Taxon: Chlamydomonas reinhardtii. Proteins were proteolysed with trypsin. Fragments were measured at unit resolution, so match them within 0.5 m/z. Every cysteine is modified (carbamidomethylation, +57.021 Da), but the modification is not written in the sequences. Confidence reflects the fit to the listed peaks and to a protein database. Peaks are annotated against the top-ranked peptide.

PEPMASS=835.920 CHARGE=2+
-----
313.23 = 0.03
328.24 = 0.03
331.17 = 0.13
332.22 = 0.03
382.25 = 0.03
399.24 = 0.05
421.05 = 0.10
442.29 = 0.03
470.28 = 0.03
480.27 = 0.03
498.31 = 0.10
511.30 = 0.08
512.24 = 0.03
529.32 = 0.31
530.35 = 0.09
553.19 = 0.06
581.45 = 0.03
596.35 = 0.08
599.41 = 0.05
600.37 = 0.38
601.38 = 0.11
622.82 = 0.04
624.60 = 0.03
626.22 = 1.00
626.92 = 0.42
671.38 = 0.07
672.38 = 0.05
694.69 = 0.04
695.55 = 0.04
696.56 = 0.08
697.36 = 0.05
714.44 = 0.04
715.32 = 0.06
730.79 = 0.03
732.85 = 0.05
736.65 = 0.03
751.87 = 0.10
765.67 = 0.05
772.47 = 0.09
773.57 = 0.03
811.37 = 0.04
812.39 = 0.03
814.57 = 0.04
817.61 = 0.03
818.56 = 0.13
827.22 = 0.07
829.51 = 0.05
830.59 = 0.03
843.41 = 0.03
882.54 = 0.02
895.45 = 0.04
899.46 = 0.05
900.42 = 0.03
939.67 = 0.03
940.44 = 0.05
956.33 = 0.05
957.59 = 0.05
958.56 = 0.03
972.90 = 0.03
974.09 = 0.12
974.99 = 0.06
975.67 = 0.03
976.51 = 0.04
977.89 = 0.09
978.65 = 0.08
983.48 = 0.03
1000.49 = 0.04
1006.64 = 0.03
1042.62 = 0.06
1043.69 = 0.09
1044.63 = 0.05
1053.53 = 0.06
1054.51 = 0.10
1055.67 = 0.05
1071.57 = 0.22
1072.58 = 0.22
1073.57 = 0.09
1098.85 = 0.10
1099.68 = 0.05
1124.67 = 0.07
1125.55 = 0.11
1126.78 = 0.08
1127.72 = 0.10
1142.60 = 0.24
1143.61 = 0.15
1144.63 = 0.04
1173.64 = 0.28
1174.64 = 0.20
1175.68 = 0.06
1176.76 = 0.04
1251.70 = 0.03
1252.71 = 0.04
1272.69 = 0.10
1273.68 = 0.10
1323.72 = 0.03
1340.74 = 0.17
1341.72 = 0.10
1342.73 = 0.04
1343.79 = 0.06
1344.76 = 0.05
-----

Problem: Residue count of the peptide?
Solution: Number of residues: 19.

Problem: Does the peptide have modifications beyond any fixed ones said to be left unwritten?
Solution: None to report.

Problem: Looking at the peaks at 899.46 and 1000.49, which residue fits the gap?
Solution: Subtraction gives 101.03, which matches the residue mass of threonine (T) (101.05).

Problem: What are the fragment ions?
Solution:
y3-H2O	313.23
b5	328.24
y3	331.17
b6	399.24
b7-H2O	480.27
b7	498.31
y5-H2O	511.30
y5	529.32
y5 13C	530.35
b8-H2O	581.45
b8	599.41
y6	600.37
y6 13C	601.38
y7	671.38
b9	714.44
y8	772.47
y8 13C	773.57
b10-NH3	811.37
b10-NH3 13C	812.39
y9	843.41
b11	899.46
b11 13C	900.42
y10	957.59
y10 13C	958.56
b12-NH3	983.48
b12	1000.49
b13-H2O	1053.53
b13-NH3	1054.51
b13-NH3 13C	1055.67
b13	1071.57
y11	1072.58
y11 13C	1073.57
b14-H2O	1124.67
b14-NH3	1125.55
b14	1142.60
b14 13C	1143.61
y12	1173.64
y12 13C	1174.64
y13	1272.69
y13 13C	1273.68
b16-NH3	1323.72
b16	1340.74
b16 13C	1341.72
y14	1343.79
y14 13C	1344.76

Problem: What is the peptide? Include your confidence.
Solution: GGAAAAVTDNATAAPTPSK (secure, 99%)